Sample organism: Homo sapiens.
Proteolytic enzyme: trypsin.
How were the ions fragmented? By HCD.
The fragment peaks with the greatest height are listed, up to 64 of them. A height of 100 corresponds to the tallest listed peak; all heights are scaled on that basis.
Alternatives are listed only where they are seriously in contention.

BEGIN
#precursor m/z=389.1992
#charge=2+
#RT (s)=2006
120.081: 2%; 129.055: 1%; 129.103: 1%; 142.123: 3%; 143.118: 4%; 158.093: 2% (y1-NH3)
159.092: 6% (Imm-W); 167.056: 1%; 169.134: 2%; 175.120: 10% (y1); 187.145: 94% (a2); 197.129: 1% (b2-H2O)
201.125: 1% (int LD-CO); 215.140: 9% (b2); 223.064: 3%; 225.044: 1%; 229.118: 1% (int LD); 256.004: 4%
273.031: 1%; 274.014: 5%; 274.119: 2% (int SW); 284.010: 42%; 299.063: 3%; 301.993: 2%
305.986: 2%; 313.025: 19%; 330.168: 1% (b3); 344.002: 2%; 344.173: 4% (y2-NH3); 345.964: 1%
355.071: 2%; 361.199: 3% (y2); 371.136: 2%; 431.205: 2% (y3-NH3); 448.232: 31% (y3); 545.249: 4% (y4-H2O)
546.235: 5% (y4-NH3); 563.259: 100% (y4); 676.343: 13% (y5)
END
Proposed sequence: TLDSWR, probability 0.99
Mods: none; Calculated monoisotopic mass: 776.3817 Da; Precursor mass error: +2.8 ppm; Protein: Ras-related protein Rab-7a (RAB7A, P51149); Stretches of unproven order: none